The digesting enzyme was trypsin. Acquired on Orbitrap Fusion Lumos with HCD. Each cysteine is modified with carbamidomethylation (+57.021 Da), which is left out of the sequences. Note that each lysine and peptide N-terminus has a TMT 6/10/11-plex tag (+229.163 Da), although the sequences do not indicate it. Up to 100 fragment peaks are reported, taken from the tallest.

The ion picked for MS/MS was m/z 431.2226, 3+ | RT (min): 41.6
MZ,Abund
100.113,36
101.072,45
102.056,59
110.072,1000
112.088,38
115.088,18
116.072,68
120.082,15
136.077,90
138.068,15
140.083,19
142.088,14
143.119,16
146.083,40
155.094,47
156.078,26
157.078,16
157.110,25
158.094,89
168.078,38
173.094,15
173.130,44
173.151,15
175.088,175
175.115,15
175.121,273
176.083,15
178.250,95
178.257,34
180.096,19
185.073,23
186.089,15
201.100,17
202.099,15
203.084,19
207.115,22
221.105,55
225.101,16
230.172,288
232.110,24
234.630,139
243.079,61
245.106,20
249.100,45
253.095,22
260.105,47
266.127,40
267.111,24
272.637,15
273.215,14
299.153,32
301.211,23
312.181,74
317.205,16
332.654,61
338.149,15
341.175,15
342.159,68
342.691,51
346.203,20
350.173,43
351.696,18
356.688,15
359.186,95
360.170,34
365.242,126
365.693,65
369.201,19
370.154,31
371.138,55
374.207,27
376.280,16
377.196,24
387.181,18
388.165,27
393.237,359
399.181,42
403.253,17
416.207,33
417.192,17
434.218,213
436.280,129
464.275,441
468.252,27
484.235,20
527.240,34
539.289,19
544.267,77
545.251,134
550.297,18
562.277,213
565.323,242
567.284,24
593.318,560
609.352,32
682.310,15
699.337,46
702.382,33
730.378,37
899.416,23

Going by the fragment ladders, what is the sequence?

The precursor at m/z 431.2226, charge 3+, has a neutral mass of 1290.646 Da.

From a start of water plus a proton (19.018), the y ions read from the C-terminal end:
y1 175.121: +156.103 = R
y(n) 377.196: +202.075 = a gap consistent with A + M, or D + S
y(n) 434.218: +57.022 = G
y(n) 562.277: +128.059 = Q
y(n) 699.337: +137.060 = H
y(n) 899.416: +200.079 = a gap consistent with A + E
Taking the last y ion from MH+ leaves 392.24 = Y with the terminal +229.16

b series, read from the N-terminus, starting from a proton (1.007):
b1 393.237: +392.230 = Y with the terminal +229.16
b2 464.275: +71.038 = A
b3 593.318: +129.043 = E
b4 730.378: +137.060 = H

The steps fix YAEHQG[202.075 Da]R, where a mass stands for residues that they leave open.

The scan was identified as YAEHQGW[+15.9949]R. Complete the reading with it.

202.075 = W[+15.9949] (calculated 202.074)
Whole peptide: calculated 1290.631 Da, measured 1290.646.

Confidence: high, 90%
Interpreted peaks:
110.072,imm. H
593.318,b3
464.275,b2
393.237,b1
230.172,cleaved tag
175.121,y1
565.323,a3
562.277,y4
434.218,y3
545.251,y4-NH3
436.280,a2
365.242,a1
359.186,y2-H2O
136.077,imm. Y
158.094,y1-NH3
544.267,y4-H2O
365.693,b4^2
102.056,imm. E
260.105,int GW[+15.9949]
699.337,y5
249.100,int EH-H2O
101.072,imm. Q
350.173,y5^2
266.127,int HQ
112.088,imm. R-NH3
730.378,b4
360.170,y2-NH3
416.207,y3-H2O
702.382,a4
388.165,int QGW[+15.9949]
157.110,y1-H2O
232.110,int GW[+15.9949]-CO
267.111,int EH
377.196,y2
899.416,y7
417.192,y3-NH3
338.149,int AEH
186.089,int QG
356.688,b4-H2O^2
682.310,y5-NH3